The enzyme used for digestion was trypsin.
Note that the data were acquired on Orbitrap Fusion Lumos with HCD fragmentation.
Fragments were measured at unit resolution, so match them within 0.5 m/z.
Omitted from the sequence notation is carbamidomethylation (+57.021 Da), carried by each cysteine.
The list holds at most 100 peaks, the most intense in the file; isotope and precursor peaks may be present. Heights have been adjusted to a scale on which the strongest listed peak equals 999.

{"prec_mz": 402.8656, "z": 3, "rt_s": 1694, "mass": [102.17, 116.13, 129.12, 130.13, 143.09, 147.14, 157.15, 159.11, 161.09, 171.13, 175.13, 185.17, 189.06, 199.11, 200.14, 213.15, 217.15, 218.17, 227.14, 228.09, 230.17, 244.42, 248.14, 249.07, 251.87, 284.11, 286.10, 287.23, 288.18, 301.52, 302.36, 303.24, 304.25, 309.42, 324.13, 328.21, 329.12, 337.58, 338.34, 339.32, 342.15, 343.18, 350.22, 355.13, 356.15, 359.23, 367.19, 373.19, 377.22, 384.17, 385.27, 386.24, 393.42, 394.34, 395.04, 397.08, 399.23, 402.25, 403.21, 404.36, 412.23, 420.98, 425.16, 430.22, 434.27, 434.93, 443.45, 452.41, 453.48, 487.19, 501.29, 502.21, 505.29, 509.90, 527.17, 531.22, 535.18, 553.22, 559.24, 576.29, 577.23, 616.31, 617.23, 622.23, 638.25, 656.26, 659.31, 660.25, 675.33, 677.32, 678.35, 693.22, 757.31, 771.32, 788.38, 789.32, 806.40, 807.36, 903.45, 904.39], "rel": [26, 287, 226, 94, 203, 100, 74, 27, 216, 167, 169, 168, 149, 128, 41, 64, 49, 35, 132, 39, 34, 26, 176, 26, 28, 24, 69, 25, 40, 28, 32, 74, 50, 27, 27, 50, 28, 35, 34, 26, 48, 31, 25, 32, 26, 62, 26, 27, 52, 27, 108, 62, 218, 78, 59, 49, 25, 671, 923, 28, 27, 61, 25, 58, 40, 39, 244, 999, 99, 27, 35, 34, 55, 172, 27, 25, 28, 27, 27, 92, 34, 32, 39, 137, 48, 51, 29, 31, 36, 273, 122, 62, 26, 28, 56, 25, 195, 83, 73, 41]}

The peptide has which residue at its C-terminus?
Lysine, K.

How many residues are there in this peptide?
The peptide is 11 residues long.

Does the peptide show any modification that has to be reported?
No, none to report.

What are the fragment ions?
147.14 = y1+, 248.14 = y2+, 377.22 = y3+, 505.29 = y4+, 576.29 = y5+, 677.32 = y6+, 806.40 = y7+, 903.45 = y8+, 452.41 = y8++, 509.90 = y9++, 189.06 = b2+, 129.12 = y1-H2O+, 230.17 = y2-H2O+, 443.45 = y8-H2O++, 171.13 = b2-H2O+, 286.10 = b3-H2O+, 161.09 = a2+, 577.23 = y5+ isotope, 678.35 = y6+ isotope, 807.36 = y7+ isotope, 904.39 = y8+ isotope

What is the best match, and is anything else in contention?
STDPETAKETK [near certain]

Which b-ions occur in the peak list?
b2.